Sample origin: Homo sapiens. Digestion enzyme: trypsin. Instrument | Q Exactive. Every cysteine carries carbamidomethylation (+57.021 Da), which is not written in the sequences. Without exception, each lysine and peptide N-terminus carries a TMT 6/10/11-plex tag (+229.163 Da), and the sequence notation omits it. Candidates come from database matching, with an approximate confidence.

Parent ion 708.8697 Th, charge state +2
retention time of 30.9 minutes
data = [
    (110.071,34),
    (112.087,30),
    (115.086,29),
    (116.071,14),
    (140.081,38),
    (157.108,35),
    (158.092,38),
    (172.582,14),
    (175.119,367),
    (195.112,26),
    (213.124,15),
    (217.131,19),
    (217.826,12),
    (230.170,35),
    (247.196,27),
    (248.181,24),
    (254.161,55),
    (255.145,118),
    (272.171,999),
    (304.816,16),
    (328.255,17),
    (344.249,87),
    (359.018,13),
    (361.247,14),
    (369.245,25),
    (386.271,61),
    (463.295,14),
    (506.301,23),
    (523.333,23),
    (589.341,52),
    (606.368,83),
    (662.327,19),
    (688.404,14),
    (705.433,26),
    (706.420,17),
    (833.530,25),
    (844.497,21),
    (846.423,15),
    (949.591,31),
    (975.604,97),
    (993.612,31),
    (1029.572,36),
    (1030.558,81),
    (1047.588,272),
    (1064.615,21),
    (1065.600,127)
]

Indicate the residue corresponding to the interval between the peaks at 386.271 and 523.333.
A difference of 137.062 is observed; it matches histidine (H), residue mass 137.059.

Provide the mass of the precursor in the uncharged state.
Neutral mass = 2 × (m/z − 1.00728) = 1415.725 Da.

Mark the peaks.
110.07 is imm(H); 112.09 is imm(R-17); 157.11 is y1-18; 158.09 is y1-17; 175.12 is y1; 230.17 is intact tag; 254.16 is y2-18; 255.15 is y2-17; 272.17 is y2; 386.27 is b1; 506.30 is b2-17; 523.33 is b2; 606.37 is b3-98; 705.43 is b4-98; 1047.59 is b8-98

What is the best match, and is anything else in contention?
RHT[Phospho]VGVADPR [very strong, 99%]

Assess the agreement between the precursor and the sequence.
Theory gives m/z 708.8692; the error is then +0.8 ppm.

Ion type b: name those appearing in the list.
b1 and b2.

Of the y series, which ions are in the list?
y1 and y2.

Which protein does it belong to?
Serine/threonine-protein kinase SIK3 (SIK3, Q9Y2K2), residues 467 to 476.